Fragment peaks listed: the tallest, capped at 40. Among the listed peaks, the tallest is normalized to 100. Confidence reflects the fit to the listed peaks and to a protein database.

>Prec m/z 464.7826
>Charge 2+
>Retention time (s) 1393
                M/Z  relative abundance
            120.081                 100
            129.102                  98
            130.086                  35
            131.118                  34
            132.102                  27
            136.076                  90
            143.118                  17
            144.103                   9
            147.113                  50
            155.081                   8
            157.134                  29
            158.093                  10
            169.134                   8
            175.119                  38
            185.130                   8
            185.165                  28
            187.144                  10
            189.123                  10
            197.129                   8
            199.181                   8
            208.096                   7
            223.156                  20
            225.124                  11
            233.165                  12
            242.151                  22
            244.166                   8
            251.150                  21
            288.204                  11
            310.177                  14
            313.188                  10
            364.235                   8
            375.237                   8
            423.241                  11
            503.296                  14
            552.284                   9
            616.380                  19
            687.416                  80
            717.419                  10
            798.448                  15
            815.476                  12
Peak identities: y(1) at 175.119, y(2) at 288.204, y(3) at 375.237, y(4) at 503.296, y(5) at 616.380, y(6) at 687.416, y(7) at 815.476, b(2) at 242.151, b(3) at 313.188, y(1)-17 at 158.093, y(7)-17 at 798.448, b(2)-17 at 225.124
Top candidate: LQALQSLR (99%)
Formula: C40H73N13O12
Mass error: +0.5 ppm
Share of listed intensity explained: 26%
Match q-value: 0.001
From protein: GDH/6PGL endoplasmic bifunctional protein (H6PD, A0A8V0Z832)
Position in protein: 294-301
Species: Gallus gallus

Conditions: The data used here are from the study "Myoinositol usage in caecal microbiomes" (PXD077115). The sample was sourced from Gallus gallus. Sample details: material: enrichment culture cell pellet from caecal digesta; treatment: 13C-labelled myo-inositol, 1 mM; dose: 1 mM; time: 8 hour incubation; medium: anaerobic minimal medium, 39 °C. Digestion was done with trypsin. Acquired on Q Exactive HF with HCD.